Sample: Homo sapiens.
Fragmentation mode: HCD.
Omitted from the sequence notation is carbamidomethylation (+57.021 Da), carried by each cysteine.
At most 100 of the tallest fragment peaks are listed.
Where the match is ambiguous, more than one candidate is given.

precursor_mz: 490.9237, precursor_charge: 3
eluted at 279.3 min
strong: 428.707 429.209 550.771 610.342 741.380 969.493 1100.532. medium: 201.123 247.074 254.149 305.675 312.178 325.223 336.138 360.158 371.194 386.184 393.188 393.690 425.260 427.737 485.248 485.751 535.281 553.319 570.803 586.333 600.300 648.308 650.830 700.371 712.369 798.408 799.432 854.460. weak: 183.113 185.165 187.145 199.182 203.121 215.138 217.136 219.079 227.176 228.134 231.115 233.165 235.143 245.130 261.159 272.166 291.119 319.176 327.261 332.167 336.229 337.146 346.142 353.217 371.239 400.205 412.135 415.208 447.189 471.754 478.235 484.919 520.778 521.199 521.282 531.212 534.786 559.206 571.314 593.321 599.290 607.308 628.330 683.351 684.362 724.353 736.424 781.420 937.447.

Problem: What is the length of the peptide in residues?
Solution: A total of 13 residues.

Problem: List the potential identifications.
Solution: GLTVMDLMGQLHR (0.99)

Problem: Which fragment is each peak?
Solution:
312.178,y2
425.260,y3
553.319,y4
610.342,y5
305.675,y5^2+
741.380,y6
371.194,y6^2+
854.460,y7
427.737,y7^2+
969.493,y8
485.248,y8^2+
1100.532,y9
550.771,y9^2+
600.300,y10^2+
650.830,y11^2+
593.321,y5-NH3
724.353,y6-NH3
254.149,b3-H2O
353.217,b4-H2O
599.290,b6-H2O
712.369,b7-H2O
484.919,p-H2O^3+
183.113,TV-H2O internal
187.145,LT-CO internal
201.123,TV internal
203.121,VM-CO internal
215.138,LT internal
217.136,LM-CO internal
219.079,MD-CO internal
231.115,VM internal
245.130,LM internal
247.074,MD internal
346.142,VMD internal
360.158,MDL internal
447.189,TVMD internal
485.751,y8^2+ M+1

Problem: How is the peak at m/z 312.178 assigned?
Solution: The peak at m/z 312.178 is y2: the last 2 residues (HR), charge 1+.

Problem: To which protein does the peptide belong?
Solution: Geranylgeranyl transferase type-2 subunit beta (RABGGTB, P53611), residues 53 to 65.

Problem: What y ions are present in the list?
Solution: y2, y3, y4, y5, y6, y7, y8, y9, y10 and y11.

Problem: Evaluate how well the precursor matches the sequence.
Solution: Theoretical m/z 490.9234; mass error +0.7 ppm.